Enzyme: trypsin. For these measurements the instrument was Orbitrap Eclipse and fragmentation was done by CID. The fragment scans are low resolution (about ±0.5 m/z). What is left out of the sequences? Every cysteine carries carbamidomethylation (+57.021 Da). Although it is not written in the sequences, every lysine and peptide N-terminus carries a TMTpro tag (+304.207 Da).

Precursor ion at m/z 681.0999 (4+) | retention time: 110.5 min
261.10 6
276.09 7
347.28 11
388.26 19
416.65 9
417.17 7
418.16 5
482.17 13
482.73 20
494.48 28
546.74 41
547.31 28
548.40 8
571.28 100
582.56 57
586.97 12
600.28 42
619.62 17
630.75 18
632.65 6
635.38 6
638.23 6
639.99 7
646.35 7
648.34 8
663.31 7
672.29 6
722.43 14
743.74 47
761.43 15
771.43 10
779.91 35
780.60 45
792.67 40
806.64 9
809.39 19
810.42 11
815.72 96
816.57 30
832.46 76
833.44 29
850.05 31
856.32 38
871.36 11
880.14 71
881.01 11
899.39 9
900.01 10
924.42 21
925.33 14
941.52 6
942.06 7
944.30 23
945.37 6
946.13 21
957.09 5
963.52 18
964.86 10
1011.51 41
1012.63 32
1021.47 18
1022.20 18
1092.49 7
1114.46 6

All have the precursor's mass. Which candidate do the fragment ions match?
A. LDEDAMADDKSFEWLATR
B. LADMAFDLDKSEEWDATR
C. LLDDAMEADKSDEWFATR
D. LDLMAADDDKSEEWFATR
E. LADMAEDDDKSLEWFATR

Option: C; peptide: LLDDAMEADKSDEWFATR.

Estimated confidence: 0.99
Assigned peaks:
276.09,y2
347.28,y3
482.17,y9^3+ or b6^2+
586.97,y12^3+
630.75,y13^3+ or b9-H2O^2+
639.99,b9^2+
646.35,b3
663.31,y5-NH3
722.43,y9^2+
761.43,b4
779.91,y10^2+
806.64,y11-H2O^2+
809.39,y6
810.42,y6 isotope
815.72,y11^2+
832.46,b5
833.44,b5 isotope
856.32,b10^2+
880.14,y12^2+
899.39,b11^2+
924.42,y7
925.33,y7 isotope
957.09,b12^2+
963.52,b6
1011.51,y8
1012.63,y8 isotope
1021.47,b13^2+
1092.49,b7
1114.46,b14^2+